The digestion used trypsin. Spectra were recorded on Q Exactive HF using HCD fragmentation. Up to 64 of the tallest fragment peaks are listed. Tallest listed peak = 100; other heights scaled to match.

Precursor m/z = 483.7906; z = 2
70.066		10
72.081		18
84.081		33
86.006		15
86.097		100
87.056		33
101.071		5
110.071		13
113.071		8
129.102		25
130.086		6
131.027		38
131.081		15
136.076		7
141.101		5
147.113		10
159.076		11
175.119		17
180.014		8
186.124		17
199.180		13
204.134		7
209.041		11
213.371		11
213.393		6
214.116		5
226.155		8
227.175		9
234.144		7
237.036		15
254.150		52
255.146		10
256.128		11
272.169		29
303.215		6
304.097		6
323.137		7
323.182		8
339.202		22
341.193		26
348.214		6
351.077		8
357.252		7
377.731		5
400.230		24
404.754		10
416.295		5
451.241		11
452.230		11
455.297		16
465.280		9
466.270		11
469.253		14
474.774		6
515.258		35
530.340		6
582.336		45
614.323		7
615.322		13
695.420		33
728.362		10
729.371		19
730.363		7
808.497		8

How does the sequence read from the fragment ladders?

The uncharged mass of the precursor at m/z 483.7906 (2+) is 965.567 Da.

Here is the y series, read from the C-terminus and starting from water plus a proton (19.018):
y1 147.113: +128.095 = K
y2 204.134: +57.021 = G
y3 341.193: +137.059 = H
y4 469.253: +128.060 = Q
y5 582.336: +113.083 = L/I
y6 695.420: +113.084 = L/I
y7 808.497: +113.077 = L/I
MH+ exceeds the last y ion by 158.08, corresponding to a gap that fits A + S, or G + T (order open)

Combined: [158.08 Da]LLLQHGK. These steps give only the mass of each gap. Mass does not tell L from I, so L stands for either.

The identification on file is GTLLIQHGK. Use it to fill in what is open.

- GT: calculated 158.069, observed 158.08
Total: 965.566 Da calculated, 965.567 Da from the precursor.

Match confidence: confident, 99%
Peak annotations:
* 147.113 = y1
* 204.134 = y2
* 341.193 = y3
* 469.253 = y4
* 582.336 = y5
* 695.420 = y6
* 348.214 = y6++
* 808.497 = y7
* 404.754 = y7++
* 159.076 = b2
* 129.102 = y1-H2O
* 130.086 = y1-NH3
* 186.124 = y2-H2O
* 323.182 = y3-H2O
* 451.241 = y4-H2O
* 254.150 = b3-H2O
* 131.081 = a2
* 84.081 = imm K-NH3
* 86.097 = imm L/I
* 101.071 = imm Q
* 110.071 = imm H